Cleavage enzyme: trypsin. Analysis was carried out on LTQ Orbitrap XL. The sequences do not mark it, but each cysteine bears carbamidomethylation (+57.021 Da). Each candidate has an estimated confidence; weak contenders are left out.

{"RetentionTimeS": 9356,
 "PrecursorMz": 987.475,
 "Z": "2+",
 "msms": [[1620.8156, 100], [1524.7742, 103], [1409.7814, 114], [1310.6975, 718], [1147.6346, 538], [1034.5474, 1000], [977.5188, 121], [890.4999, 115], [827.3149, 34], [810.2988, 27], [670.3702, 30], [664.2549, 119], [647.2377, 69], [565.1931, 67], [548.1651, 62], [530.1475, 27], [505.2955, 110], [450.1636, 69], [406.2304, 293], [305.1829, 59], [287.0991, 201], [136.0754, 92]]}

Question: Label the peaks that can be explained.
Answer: 305.1829 y3 +GTK; 406.2304 y4 +T; 505.2955 y5 +V; 890.4999 y9; 977.5188 y10 +S; 1034.5474 y11 +G; 1147.6346 y12 +L; 1310.6975 y13 +Y; 1409.7814 y14 +V; 1524.7742 y15 +D; 287.0991 b3 +DGN; 450.1636 b4 +Y; 565.1931 b5 +D; 664.2549 b6 +V; 827.3149 b7 +Y; 548.1651 b5-NH3; 647.2377 b6-NH3; 810.2988 b7-NH3; 136.0754 Imm-Y

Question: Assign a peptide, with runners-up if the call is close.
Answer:
  DGNYDVYLGSGQSLVTGTK | near certain

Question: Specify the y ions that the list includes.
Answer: y3, y4, y5, y9, y10, y11, y12, y13, y14 and y15.